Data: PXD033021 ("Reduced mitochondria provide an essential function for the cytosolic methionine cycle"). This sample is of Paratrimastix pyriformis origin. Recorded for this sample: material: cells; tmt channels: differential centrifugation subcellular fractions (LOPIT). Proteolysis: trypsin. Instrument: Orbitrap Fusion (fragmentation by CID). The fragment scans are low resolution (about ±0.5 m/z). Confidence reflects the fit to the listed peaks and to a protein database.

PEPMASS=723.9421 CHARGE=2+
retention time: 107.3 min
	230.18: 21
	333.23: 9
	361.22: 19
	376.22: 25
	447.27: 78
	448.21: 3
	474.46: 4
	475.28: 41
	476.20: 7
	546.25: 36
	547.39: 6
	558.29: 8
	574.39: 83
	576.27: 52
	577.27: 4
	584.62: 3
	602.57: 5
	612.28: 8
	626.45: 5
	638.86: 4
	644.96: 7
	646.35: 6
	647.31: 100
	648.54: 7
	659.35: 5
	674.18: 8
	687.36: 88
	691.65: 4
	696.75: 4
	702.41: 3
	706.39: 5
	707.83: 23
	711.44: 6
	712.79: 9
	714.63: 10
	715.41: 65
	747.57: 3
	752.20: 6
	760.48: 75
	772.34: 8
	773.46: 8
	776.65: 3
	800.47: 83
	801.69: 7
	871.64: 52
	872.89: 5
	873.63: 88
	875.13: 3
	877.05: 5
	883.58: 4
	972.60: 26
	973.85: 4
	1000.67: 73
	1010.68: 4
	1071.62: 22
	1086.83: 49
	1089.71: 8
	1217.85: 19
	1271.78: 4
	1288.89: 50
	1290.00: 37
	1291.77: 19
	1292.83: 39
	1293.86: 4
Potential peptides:
#1 [TMT6plex]-MNVLLAEAK[TMT6plex], 99%
Formula: C59[13C]8H117N13[15N]2O17S
Calculated monoisotopic mass: 1445.8682 Da
Bonds covered: 8 of 8
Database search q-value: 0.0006
Source protein: NAD(P) transhydrogenase, mitochondrial (PAPYR_8461, B0F474)
Protein's organism: Paratrimastix pyriformis
Cleavage: one end was not made by the enzyme
Stretches of unproven order: none
Assignments: y4+ at 647.31 | y6+ at 873.63 | b4+ at 687.36 | b3+ at 574.39 | b5+ at 800.47 | y2+ or a2+ at 447.27 | y5+ at 760.48 | b7+ at 1000.67 | p-H2O++ at 715.41 | b6+ at 871.64 | y3+ at 576.27 | y8+ at 1086.83 | b2+ at 475.28 | a3+ at 546.25 | y7+ at 972.60 | y1+ at 376.22 | b8+ at 1071.62 | b1+ at 361.22 | a1+ at 333.23 | y3-H2O+ at 558.29 | b2+ isotope at 476.20 | a4+ at 659.35 | y3+ isotope at 577.27